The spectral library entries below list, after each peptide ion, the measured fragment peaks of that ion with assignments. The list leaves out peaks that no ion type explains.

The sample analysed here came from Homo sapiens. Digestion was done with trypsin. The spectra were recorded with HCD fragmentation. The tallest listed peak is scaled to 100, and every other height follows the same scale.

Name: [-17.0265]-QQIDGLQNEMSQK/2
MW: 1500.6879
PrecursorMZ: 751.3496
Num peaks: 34
129.10 15 y1-18
130.09 14 y1-17
147.11 21 y1
212.10 20 a2
216.10 8 int. SQ
229.12 16 int. ID
240.10 94 b2
257.16 8 y2-18
258.14 18 y2-17
275.17 16 y2
286.14 79 int. IDG
325.19 43 a3
353.18 49 b3
362.20 77 y3
372.15 9 int. QNE
468.21 28 b4
493.24 52 y4
508.20 10 b5-17
525.23 92 b5
604.27 8 y5-18
622.29 31 y5
638.31 16 b6
719.30 16 y6-17
736.33 98 y6
846.37 29 y7-18
847.36 69 y7-17
864.39 100 y7
977.47 26 y8
1009.46 22 b9
1017.47 8 y9-17
1034.49 71 y9
1131.51 14 y10-18
1132.50 18 y10-17
1149.52 76 y10
Confidence: confident, 99%

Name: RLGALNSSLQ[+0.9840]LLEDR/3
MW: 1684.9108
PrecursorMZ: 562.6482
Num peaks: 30
158.09 10 y1-17
171.11 11 int. LG
175.12 71 y1
215.14 14 int. LQ[+0.9840]-28
228.14 8 int. LN
242.15 15 int. LGA
243.13 16 int. LQ[+0.9840]
273.12 8 y2-17
290.15 68 y2
347.70 11 b7-18^2+
370.26 9 a4
398.25 52 b4
401.18 11 y3-18
419.19 60 y3
483.34 21 a5
511.34 52 b5
532.28 100 y4
625.38 36 b6
645.36 84 y5
694.40 19 b7-18
712.41 15 b7
756.39 29 y6-18
771.45 16 a8
774.40 51 y6
781.44 59 b8-18
799.45 43 b8
884.54 11 a9
887.49 20 y7
912.53 17 b9
1041.58 27 b10
Confidence: confident, 99%